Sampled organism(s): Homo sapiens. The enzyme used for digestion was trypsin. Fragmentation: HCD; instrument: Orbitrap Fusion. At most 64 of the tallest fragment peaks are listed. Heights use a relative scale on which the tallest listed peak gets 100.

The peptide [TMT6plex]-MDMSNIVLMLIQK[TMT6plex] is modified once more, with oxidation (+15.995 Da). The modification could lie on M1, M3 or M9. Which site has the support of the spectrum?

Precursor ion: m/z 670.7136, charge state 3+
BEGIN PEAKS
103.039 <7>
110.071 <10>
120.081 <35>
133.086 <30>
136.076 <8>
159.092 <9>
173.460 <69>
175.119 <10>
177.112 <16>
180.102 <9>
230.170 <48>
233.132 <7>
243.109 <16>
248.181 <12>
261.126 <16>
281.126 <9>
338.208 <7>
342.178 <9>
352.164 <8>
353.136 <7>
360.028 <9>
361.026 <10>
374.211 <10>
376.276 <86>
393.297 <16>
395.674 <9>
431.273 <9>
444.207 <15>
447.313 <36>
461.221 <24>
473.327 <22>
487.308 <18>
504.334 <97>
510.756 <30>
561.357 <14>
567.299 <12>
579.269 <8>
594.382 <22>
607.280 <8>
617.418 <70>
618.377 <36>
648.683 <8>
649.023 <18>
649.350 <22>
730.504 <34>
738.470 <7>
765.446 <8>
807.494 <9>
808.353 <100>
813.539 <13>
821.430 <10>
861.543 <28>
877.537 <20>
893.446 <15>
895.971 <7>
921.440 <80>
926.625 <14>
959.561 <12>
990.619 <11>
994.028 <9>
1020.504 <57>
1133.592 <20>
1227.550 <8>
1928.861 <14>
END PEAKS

Placement on M9 fits b5 at 808.353, b6 at 921.440 and b7 at 1020.504; placement on M3 does not. What is seen for b5 at 808.353, b6 at 921.440 and b7 at 1020.504 fits M9 and does not fit M1. The position is M9, as in [TMT6plex]-MDMSNIVLM[Oxidation]LIQK[TMT6plex].

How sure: firm, 99%
Ion assignments: 230.170 cleaved tag | 233.132 LM[Oxidation]-28 internal | 261.126 LM[Oxidation] internal | 374.211 LM[Oxidation]L internal | 376.276 y1 | 487.308 y2-17 | 504.334 y2 | 607.280 b3 | 617.418 y3 | 730.504 y4 | 808.353 b5 | 813.539 y5-64 | 877.537 y5 | 893.446 a6 | 921.440 b6 | 926.625 y6-64 | 990.619 y6 | 1020.504 b7 | 1133.592 b8